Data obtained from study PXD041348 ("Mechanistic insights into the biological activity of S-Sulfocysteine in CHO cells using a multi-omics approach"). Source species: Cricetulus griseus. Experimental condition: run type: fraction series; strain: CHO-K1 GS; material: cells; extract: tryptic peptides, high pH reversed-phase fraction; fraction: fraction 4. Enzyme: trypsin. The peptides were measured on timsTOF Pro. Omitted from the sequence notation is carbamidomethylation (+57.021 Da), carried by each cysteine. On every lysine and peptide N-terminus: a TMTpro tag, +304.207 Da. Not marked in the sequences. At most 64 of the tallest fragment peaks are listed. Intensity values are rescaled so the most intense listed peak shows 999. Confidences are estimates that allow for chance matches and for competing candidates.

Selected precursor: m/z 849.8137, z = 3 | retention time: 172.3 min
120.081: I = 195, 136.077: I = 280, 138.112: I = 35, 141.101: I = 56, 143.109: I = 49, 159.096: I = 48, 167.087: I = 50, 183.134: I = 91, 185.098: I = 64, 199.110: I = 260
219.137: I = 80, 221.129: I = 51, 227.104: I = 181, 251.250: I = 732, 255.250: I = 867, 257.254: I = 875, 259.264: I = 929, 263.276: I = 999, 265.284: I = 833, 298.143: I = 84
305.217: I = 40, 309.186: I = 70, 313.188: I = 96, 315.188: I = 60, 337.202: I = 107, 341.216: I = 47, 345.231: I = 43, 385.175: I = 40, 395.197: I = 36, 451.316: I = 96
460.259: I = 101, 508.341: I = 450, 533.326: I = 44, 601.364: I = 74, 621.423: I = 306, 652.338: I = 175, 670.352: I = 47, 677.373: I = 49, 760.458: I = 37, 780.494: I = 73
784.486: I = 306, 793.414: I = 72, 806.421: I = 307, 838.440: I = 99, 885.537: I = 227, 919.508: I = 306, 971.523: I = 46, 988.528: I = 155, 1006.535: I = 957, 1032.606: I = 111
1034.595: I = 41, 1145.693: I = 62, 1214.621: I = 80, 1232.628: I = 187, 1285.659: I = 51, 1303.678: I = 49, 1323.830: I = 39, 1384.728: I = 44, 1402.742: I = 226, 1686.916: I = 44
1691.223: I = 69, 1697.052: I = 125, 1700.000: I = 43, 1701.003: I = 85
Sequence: LDSGELSPEAVLFTYLGK
Confidence in the match: 99%
Close rivals: none
Modified residues: only the fixed ones | Molecular formula: C105[13C]14H189N21[15N]4O35 | Calculated mass: 2546.4129 Da | Mass error: +2.5 ppm | Cleavages seen: 14 of 17 | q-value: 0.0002 | Precursor neutral mass: 2546.419 Da
Fragment annotation: imm(F) (120.081); imm(Y) (136.077); cleaved tag (305.217); y1 (451.316); y2 (508.341); b2 (533.326); y3 (621.423); b4 (677.373); y4 (784.486); b5 (806.421); y5 (885.537); b6 (919.508); b7-H2O (988.528); b7 (1006.535); y6 (1032.606); y7 (1145.693); b9-H2O (1214.621); b9 (1232.628); b10-H2O (1285.659); b10 (1303.678); b11-H2O (1384.728); b11 (1402.742)